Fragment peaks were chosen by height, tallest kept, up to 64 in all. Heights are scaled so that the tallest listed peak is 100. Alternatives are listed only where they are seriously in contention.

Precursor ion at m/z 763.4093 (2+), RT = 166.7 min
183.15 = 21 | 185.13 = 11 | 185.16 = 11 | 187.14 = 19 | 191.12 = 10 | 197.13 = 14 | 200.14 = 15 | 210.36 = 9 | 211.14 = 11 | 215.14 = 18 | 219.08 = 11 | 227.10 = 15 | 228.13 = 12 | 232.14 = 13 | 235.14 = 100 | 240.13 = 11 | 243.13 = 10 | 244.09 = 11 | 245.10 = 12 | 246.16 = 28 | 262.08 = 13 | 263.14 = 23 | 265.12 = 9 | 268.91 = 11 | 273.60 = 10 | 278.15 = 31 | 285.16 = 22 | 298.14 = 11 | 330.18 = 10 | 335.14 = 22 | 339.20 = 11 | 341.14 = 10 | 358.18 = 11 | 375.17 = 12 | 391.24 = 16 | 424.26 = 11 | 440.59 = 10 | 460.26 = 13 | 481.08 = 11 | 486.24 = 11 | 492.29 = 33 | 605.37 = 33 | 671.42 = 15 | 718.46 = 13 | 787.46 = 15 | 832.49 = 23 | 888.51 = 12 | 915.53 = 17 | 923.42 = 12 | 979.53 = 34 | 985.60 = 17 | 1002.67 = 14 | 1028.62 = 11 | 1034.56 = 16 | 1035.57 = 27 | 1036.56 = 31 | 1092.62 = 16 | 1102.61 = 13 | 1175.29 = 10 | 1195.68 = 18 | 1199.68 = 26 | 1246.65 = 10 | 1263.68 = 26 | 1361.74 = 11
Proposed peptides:
  VYGNLM(ox)NLLTIMK (confidence 99%)
Modified residues: oxidation on M6 | Theoretical neutral mass: 1524.8044 Da | Share of listed intensity explained: 43% | Bonds covered: 9 of 12 | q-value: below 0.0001 | Protein match: Argininosuccinate lyase (argH, Q8KDJ5) | Protein positions: 306-318 | Protein's organism: Chlorobaculum tepidum | Order not shown by the fragments: V1-Y2, G3-N4, M12-K13
Assignments: 235.14 a2+, 263.14 b2+, 278.15 y2+, 285.16 GNL internal, 335.14 YGN internal, 375.17 NLM(ox) internal, 391.24 y3+, 492.29 y4+, 605.37 y5+, 718.46 y6+, 832.49 y7+, 915.53 y8-CH4SO+, 979.53 y8+, 1028.62 y9-CH4SO+, 1092.62 y9+, 1199.68 y11-CH4SO+, 1246.65 y11-NH3+, 1263.68 y11+

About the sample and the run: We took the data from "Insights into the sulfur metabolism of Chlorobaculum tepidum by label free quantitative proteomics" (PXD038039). Sample: Chlorobaculum tepidum TLS. Conditions of this sample: material: whole cell lysate; time: 20 hours post incubation. The peptides come from proteins digested with trypsin. The fragments were produced by HCD.